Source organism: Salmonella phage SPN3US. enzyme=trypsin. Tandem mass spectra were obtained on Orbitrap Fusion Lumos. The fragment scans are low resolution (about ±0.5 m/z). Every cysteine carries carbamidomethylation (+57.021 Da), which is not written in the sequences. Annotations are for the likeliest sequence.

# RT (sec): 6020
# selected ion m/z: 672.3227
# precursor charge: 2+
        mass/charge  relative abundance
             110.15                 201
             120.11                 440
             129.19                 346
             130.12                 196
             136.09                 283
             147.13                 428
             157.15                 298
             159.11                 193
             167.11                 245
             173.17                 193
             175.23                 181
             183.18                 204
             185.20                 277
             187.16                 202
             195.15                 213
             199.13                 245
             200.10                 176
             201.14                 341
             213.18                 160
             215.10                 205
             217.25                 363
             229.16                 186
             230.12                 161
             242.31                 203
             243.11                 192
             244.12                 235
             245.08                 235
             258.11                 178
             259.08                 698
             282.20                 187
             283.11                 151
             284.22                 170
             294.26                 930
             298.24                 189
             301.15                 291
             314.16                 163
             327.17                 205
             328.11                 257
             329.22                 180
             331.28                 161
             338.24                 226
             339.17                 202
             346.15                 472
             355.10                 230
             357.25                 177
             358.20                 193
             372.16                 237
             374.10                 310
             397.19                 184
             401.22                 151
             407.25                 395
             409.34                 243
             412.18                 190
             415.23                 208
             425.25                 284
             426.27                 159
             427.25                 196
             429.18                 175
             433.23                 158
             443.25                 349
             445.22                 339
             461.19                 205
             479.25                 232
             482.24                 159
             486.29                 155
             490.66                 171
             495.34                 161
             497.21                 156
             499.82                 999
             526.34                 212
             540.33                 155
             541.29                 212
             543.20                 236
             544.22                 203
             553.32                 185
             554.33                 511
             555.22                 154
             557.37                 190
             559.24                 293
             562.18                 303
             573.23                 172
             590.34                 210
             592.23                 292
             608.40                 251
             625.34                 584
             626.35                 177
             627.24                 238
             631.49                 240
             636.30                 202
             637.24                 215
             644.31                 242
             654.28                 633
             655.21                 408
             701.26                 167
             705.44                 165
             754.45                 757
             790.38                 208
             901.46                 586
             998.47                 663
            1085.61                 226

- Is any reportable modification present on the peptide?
  Yes, specifically cyclisation to pyroglutamate on the N-terminus and oxidation on M2.

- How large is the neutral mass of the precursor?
  A neutral mass of 1342.631 Da follows from (m/z − 1.00728) × 2.

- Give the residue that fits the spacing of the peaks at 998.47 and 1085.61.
  Observed difference: 87.14. Matching residue: serine (S). Residue mass: 87.03.

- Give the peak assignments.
  120.11 [immonium F], 129.19 [y1-H2O+], 147.13 [y1+], 259.08 [b2+], 294.26 [y2+], 328.11 [b3-H2O+], 346.15 [b3+], 407.25 [y3+], 443.25 [b4+], 499.82 [y8++], 554.33 [y4+], 555.22 [y4+ 13C], 573.23 [b5-NH3+], 625.34 [y5+], 626.35 [y5+ 13C], 701.26 [b6-H2O+], 754.45 [y6+], 790.38 [b7+], 901.46 [y7+], 998.47 [y8+], 1085.61 [y9+]

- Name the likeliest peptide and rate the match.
  [-17.0265]-QM[+15.9949]SPFEAFIFK
Match confidence: 0.99

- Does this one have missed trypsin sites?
  Missed cleavages: none.

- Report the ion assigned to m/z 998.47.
  Assignment for m/z 998.47: y8+, i.e. the last 8 residues (PFEAFIFK), charge 1+.

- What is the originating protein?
  Uncharacterized protein (SPN3US_0077, G5DEH0), residues 68 to 78.

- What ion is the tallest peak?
  The m/z 499.82 peak is y8++, meaning the last 8 residues (PFEAFIFK), charge 2+.